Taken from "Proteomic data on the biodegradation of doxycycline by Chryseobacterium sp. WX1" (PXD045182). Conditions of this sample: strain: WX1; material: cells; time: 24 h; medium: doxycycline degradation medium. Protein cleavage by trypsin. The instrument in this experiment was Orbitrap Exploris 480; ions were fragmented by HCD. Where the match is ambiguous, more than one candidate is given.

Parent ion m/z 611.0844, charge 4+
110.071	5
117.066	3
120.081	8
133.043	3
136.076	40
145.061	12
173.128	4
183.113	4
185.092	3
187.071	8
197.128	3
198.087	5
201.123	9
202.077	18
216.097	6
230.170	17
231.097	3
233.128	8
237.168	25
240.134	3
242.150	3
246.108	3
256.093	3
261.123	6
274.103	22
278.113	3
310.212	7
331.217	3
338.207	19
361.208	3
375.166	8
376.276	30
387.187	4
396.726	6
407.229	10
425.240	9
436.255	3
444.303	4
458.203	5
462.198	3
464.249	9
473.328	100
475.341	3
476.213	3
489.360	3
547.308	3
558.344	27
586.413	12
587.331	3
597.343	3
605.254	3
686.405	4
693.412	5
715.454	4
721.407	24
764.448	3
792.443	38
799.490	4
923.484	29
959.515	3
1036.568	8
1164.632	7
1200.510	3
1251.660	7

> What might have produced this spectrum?
(+229.16)-TLNYAMLQSPYNTELPK(+229.16) (prob. 99%)

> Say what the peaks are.
136.076 -> imm. Y, 185.092 -> internal SP, 198.087 -> internal QS-H2O, 216.097 -> internal QS, 230.170 -> intact tag, 231.097 -> internal TE, 233.128 -> internal PY-CO, 237.168 -> y_2 2+, 242.150 -> internal LQ, 261.123 -> internal PY, 278.113 -> internal NY, 331.217 -> b_1, 375.166 -> internal PYN, 376.276 -> y_1, 444.303 -> b_2, 462.198 -> internal SPYN, 473.328 -> y_2, 476.213 -> internal QSPY, 547.308 -> y_7 2+, 558.344 -> b_3, 586.413 -> y_3, 605.254 -> internal PYNTE, 693.412 -> a_4, 715.454 -> y_4, 721.407 -> b_4, 764.448 -> a_5, 792.443 -> b_5, 923.484 -> b_6, 1036.568 -> b_7, 1164.632 -> b_8, 1251.660 -> b_9

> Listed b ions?
b1, b2, b3, b4, b5, b6, b7, b8 and b9.

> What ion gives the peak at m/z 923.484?
You are looking at b_6 at m/z 923.484, which corresponds to the first 6 residues (TLNYAM), charge 1+.

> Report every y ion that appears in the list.
y1, y2, y3, y4 and y7.

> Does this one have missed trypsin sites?
There are none.